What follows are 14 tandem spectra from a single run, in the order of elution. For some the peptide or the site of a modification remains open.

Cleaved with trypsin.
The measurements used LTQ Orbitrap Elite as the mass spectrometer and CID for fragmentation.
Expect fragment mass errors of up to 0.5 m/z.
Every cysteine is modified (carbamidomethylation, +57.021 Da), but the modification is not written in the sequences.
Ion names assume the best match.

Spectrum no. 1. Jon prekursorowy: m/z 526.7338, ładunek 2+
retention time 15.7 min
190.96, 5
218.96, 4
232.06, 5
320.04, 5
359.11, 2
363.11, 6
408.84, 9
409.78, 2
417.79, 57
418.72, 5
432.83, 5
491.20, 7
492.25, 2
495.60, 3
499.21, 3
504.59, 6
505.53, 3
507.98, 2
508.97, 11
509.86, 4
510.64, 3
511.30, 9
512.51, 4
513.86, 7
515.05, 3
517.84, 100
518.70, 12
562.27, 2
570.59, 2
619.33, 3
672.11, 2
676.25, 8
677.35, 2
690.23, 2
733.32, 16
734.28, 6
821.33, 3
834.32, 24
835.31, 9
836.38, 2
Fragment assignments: {"190.96": "a2", "218.96": "b2", "232.06": "y2", "363.11": "b4", "408.84": "y9-H2O++", "417.79": "y9++", "491.20": "b6", "492.25": "b6 isotope", "517.84": "precursor-H2O++", "562.27": "y5", "619.33": "y6", "690.23": "y7", "821.33": "b9", "834.32": "y9", "835.31": "y9 isotope"}
Sequence: M[Oxidation]ASGAGGSWGR
Chance of being right: 80%

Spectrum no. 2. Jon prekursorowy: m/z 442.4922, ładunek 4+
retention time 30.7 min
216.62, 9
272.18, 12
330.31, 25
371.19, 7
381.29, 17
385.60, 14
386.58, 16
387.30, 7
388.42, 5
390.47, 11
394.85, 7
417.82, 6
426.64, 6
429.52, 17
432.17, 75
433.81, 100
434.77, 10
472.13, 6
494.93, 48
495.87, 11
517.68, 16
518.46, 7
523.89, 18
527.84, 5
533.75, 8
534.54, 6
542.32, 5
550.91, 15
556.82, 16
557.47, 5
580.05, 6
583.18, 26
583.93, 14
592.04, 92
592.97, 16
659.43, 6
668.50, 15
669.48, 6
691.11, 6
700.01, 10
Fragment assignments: {"216.62": "y4++", "330.31": "y6++ or y9+++", "390.47": "b7++", "394.85": "y7++", "432.17": "y4", "494.93": "y9++", "523.89": "y14+++", "542.32": "y5-H2O", "556.82": "y15+++", "580.05": "y10++", "659.43": "y6", "668.50": "b12++"}
Sequence: VVHASDK[Acetyl]TVEVKPGMK
Chance of being right: 75%
Other contenders: VVHASDKTVEVK[Acetyl]PGMK 10%
The fragments leave the site open.

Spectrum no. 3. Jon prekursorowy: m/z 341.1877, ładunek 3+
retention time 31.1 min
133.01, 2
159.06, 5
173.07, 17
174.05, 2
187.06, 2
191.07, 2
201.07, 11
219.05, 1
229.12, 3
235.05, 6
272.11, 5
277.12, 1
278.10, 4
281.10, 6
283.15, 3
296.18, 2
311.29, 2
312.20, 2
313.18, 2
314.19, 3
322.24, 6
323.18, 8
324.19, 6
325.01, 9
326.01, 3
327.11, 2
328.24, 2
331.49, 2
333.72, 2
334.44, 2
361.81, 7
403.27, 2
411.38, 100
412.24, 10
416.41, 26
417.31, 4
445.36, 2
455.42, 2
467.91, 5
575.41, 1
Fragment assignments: no assignments
Sequence: unidentified

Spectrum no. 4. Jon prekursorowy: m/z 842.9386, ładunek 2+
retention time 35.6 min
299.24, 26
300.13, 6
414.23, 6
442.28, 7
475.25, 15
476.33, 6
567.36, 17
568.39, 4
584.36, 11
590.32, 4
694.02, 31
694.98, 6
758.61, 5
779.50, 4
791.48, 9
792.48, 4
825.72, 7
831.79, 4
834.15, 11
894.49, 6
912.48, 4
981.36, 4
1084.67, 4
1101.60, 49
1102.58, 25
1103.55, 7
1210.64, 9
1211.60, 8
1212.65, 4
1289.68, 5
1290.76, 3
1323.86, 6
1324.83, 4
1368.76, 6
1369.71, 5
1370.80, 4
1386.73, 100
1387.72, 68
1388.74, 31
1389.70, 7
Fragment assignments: {"299.24": "b2", "475.25": "y4", "476.33": "y4 isotope", "567.36": "b5-NH3", "568.39": "b5-NH3 isotope", "584.36": "b5", "590.32": "y5", "694.02": "y13++", "791.48": "y7", "792.48": "y7 isotope", "834.15": "precursor-H2O++", "894.49": "b8", "1084.67": "y10-NH3", "1101.60": "y10", "1102.58": "y10 isotope", "1210.64": "b11", "1211.60": "b11 isotope", "1289.68": "y12", "1290.76": "y12 isotope", "1323.86": "b12", "1324.83": "b12 isotope", "1368.76": "y13-H2O", "1386.73": "y13", "1387.72": "y13 isotope"}
Sequence: K[Acetyl]KPGMPNVSNDLSQK
Chance of being right: 60%
Other contenders: KK[Acetyl]PGMPNVSNDLSQK 35%
The fragments leave the site open.

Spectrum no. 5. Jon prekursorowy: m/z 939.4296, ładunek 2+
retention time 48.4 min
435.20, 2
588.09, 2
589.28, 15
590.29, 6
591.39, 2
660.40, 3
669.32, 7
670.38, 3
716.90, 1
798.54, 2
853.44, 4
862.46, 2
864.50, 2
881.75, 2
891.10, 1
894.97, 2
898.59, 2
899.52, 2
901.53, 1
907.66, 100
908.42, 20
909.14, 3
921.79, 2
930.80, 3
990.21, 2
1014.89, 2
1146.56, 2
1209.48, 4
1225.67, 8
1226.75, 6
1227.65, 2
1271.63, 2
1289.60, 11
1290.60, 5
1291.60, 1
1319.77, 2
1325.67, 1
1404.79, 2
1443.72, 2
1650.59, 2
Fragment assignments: {"589.28": "b5", "590.29": "b5 isotope", "669.32": "y5", "670.38": "y5 isotope", "862.46": "b8", "1209.48": "b11", "1289.60": "y11", "1290.60": "y11 isotope"}
Sequence: ARFVDSGEM[Oxidation]AESFPYR
Chance of being right: 90%
Precursor error: +1.7 ppm; Explained intensity: 22%; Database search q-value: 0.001

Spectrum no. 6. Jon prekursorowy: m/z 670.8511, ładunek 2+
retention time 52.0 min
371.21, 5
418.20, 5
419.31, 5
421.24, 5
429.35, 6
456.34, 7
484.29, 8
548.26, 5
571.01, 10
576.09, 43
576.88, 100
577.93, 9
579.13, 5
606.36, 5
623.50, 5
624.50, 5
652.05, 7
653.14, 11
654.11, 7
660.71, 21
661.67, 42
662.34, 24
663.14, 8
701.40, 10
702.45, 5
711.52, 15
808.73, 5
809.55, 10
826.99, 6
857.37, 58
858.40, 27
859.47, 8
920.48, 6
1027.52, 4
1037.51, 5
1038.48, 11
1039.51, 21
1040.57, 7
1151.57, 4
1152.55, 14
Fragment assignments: {"371.21": "b4", "421.24": "y3", "429.35": "y7++", "456.34": "a5", "484.29": "b5", "571.01": "y10++", "623.50": "y5", "661.67": "precursor-H2O++", "857.37": "y7", "858.40": "y7 isotope", "920.48": "b9", "1027.52": "y9"}
Sequence: EALGLPHSDVFR
Chance of being right: 95%
Precursor error: -0.6 ppm; Explained intensity: 33%; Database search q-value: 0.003

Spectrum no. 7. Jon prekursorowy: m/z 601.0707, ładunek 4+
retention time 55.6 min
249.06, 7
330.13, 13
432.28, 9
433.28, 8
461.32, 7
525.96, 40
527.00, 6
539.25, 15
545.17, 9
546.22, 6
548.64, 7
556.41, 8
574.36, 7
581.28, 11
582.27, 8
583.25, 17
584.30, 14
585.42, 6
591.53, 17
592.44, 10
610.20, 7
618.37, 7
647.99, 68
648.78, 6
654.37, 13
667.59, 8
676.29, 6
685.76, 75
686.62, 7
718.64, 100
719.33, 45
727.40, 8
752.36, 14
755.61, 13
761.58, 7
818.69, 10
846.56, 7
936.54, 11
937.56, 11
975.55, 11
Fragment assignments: no assignments
Sequence: no confident match

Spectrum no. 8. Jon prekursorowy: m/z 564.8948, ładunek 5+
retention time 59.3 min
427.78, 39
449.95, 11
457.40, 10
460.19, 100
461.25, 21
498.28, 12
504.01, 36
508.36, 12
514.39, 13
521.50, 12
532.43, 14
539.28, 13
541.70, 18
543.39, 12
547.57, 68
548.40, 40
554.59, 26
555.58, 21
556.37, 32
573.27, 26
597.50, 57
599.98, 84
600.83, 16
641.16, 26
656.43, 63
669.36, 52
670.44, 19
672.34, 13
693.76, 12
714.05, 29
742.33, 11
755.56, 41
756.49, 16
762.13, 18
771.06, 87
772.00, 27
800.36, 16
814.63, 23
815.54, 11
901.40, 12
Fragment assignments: {"427.78": "b12+++", "504.01": "b14+++", "508.36": "y4", "556.37": "y9++", "597.50": "b11++", "599.98": "y10++", "656.43": "y11++ or b18+++", "714.05": "y12++", "742.33": "y6", "755.56": "b14++", "771.06": "y13++", "814.63": "y14++"}
Sequence: GNKK[Acetyl]KPGMPNVSNDLSQKLYATMEK
Chance of being right: 30%
Other contenders: GNKKK[Acetyl]PGMPNVSNDLSQKLYATMEK 30%; GNK[Acetyl]KKPGMPNVSNDLSQKLYATMEK 25%; [Acetyl]-GNKKKPGMPNVSNDLSQKLYATMEK 5%
The fragments leave the site open.

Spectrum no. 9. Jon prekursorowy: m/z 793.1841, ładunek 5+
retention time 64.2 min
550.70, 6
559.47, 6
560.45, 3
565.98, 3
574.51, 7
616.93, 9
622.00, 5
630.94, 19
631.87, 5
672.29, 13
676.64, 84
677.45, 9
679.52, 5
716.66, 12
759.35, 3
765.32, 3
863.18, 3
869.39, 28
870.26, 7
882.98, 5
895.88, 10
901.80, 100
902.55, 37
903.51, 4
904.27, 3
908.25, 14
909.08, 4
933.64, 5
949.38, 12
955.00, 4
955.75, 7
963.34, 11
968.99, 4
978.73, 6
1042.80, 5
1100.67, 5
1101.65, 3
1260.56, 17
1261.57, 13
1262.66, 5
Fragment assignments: {"574.51": "y10++", "630.94": "b11++", "679.52": "b12++", "869.39": "y22+++", "901.80": "y23+++", "1100.67": "b10", "1101.65": "b10 isotope", "1260.56": "b11", "1261.57": "b11 isotope"}
Sequence: LGYTTGHIWACPPSEGDDYIFHCHPPDQKIPKPK
Chance of being right: 60%

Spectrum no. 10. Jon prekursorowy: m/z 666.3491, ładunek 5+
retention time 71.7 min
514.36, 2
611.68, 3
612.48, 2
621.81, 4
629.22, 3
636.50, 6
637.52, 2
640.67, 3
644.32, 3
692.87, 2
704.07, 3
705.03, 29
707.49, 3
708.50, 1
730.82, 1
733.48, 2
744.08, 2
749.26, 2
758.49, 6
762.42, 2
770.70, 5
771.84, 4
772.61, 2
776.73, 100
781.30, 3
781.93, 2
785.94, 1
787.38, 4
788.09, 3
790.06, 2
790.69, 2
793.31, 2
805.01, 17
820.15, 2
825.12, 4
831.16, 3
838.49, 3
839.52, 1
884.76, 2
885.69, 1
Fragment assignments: {"636.50": "y5", "637.52": "y5 isotope", "707.49": "y6", "708.50": "y6 isotope", "838.49": "y7", "839.52": "y7 isotope"}
Sequence: LLGDDPKEEEKLESHLQNLSTLMAPTYKK
Chance of being right: 90%
Precursor error: +0.7 ppm; Explained intensity: 7%; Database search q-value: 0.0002

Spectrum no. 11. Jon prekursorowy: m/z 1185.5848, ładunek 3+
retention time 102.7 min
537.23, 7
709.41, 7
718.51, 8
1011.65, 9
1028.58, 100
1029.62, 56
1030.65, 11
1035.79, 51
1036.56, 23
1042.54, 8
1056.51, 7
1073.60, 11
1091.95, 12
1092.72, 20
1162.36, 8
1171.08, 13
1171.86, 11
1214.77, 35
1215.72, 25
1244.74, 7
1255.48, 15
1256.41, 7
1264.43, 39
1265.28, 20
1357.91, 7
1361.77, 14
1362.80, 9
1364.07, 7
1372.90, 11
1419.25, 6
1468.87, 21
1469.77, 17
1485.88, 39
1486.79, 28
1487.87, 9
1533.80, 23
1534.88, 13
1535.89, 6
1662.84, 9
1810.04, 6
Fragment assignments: {"537.23": "b10++", "718.51": "y6", "1011.65": "b17++ or y9-NH3", "1028.58": "y9", "1029.62": "y9 isotope", "1035.79": "y17++", "1056.51": "b10-NH3", "1073.60": "b10", "1091.95": "y18++", "1162.36": "b20-H2O++", "1171.08": "b20++", "1214.77": "y10", "1215.72": "y10 isotope", "1264.43": "b21++", "1361.77": "y11", "1362.80": "y11 isotope", "1372.90": "b12", "1468.87": "b13-NH3", "1469.77": "b13-NH3 isotope", "1485.88": "b13", "1486.79": "b13 isotope", "1533.80": "y13", "1534.88": "y13 isotope", "1662.84": "y14", "1810.04": "y15"}
Sequence: QATEDRLTSAK[Acetyl]ELPYFEGDFWPNVLEESIK
Chance of being right: 90%
Precursor error: +2.0 ppm; Explained intensity: 78%; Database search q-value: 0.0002

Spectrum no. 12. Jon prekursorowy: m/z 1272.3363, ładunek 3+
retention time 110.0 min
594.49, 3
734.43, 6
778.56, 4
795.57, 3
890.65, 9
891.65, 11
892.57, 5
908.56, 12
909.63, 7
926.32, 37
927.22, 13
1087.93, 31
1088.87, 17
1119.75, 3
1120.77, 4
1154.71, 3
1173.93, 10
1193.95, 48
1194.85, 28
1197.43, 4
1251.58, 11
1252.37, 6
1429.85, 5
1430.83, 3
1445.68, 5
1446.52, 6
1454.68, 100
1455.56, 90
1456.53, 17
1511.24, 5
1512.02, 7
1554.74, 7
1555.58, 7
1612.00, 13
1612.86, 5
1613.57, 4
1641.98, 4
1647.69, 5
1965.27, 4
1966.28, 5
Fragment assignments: {"594.49": "b7", "778.56": "b9-NH3", "795.57": "b9", "890.65": "b10-H2O", "891.65": "b10-NH3", "892.57": "b10-NH3 isotope", "908.56": "b10", "909.63": "b10 isotope", "926.32": "b19++ or y16++", "1087.93": "y19++", "1119.75": "y10", "1193.95": "y21++", "1251.58": "y22++", "1429.85": "b15", "1430.83": "b15 isotope", "1454.68": "y26++", "1511.24": "y27++", "1554.74": "y28++", "1641.98": "b17", "1965.27": "b20", "1966.28": "b20 isotope"}
Sequence: LIAGPAANSLPPIVDPDPLIPCDLMDGRDAFLTLAR
Chance of being right: 90%
Precursor error: +1.9 ppm; Explained intensity: 56%; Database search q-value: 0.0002

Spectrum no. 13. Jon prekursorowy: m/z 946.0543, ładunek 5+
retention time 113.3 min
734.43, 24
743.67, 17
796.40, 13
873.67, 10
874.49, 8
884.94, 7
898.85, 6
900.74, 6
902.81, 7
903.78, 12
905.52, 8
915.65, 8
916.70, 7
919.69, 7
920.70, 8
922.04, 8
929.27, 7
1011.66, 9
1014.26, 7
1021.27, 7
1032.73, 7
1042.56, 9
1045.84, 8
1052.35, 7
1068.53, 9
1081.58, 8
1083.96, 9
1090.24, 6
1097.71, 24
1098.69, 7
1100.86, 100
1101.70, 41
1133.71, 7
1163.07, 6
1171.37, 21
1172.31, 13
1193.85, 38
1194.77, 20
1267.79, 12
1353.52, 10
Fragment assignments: {"743.67": "b13++", "796.40": "b7-H2O or y19+++", "873.67": "b15++", "915.65": "b8", "1011.66": "b17++", "1097.71": "b19++", "1100.86": "y18++", "1171.37": "b20++", "1193.85": "y19++", "1353.52": "y22++"}
Sequence: QATEDRLTSAK[Acetyl]ELPYFEGDFWPNVLEESIKELEQEEEER
Chance of being right: 55%

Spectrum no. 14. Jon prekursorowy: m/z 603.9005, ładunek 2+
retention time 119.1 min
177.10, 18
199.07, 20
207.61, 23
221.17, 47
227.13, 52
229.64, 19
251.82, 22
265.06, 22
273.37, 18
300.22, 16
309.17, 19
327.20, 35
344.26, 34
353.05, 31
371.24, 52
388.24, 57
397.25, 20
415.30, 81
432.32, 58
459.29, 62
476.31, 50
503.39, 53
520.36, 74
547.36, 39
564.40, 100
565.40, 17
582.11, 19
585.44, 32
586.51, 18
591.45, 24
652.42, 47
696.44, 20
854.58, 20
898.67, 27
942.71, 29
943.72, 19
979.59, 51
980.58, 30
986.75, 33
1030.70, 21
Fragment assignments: no assignments
Sequence: unassigned